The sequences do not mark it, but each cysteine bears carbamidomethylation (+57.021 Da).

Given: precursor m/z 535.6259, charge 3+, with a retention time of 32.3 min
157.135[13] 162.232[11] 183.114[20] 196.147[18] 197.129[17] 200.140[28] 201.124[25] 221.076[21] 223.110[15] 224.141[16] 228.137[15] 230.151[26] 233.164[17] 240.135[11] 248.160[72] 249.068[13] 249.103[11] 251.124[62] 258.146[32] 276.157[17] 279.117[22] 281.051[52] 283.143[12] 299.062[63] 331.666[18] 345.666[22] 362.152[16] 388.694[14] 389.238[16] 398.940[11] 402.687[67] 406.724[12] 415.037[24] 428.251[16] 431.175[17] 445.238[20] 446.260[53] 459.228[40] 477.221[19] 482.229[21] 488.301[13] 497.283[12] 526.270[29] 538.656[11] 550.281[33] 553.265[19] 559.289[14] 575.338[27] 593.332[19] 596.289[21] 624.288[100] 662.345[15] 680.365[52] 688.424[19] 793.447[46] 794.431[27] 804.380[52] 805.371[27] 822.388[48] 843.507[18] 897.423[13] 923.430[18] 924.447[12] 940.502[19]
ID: (pyro)-QLQEAHNLISVLEK
Est. probability: 99%
Modified residues: cyclisation to pyroglutamate on the N-terminus; Molecular formula: C71H117N19O23; Calculated mass: 1603.8570 Da; Precursor mass error: -0.7 ppm; Intensity explained: 22%; Bonds covered: 9 of 13; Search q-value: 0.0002; Neutral mass: 1603.856 Da
Fragment matches:
157.135[13](unassigned) 162.232[11](unassigned) 183.114[20](unassigned) 196.147[18](unassigned) 197.129[17](a2) 200.140[28](unassigned) 201.124[25](unassigned) 221.076[21](unassigned) 223.110[15](unassigned) 224.141[16](unassigned) 228.137[15](unassigned) 230.151[26](unassigned) 233.164[17](unassigned) 240.135[11](unassigned) 248.160[72](unassigned) 249.068[13](unassigned) 249.103[11](unassigned) 251.124[62](unassigned) 258.146[32](y2-H2O) 276.157[17](y2) 279.117[22](unassigned) 281.051[52](unassigned) 283.143[12](unassigned) 299.062[63](unassigned) 331.666[18](unassigned) 345.666[22](b6²⁺) 362.152[16](unassigned) 388.694[14](unassigned) 389.238[16](y3) 398.940[11](unassigned) 402.687[67](b7²⁺) 406.724[12](unassigned) 415.037[24](unassigned) 428.251[16](NLIS internal) 431.175[17](unassigned) 445.238[20](unassigned) 446.260[53](unassigned) 459.228[40](b8²⁺) 477.221[19](unassigned) 482.229[21](b4) 488.301[13](y4) 497.283[12](unassigned) 526.270[29](unassigned) 538.656[11](unassigned) 550.281[33](b10-H2O²⁺) 553.265[19](b5) 559.289[14](b10²⁺) 575.338[27](y5) 593.332[19](unassigned) 596.289[21](unassigned) 624.288[100](unassigned) 662.345[15](unassigned) 680.365[52](unassigned) 688.424[19](y6) 793.447[46](unassigned) 794.431[27](unassigned) 804.380[52](unassigned) 805.371[27](unassigned) 822.388[48](unassigned) 843.507[18](unassigned) 897.423[13](unassigned) 923.430[18](unassigned) 924.447[12](unassigned) 940.502[19](unassigned)

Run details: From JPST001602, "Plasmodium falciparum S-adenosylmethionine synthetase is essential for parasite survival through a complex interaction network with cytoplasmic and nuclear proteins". Recorded for this sample: organism: Plasmodium falciparum; strain: NF54; extract: streptavidin pull-down of biotinylated proteins; method: nanoLC-MS/MS Orbitrap Exploris 480 DDA positive mode. Digested with trypsin. For these spectra the fragmentation method was HCD.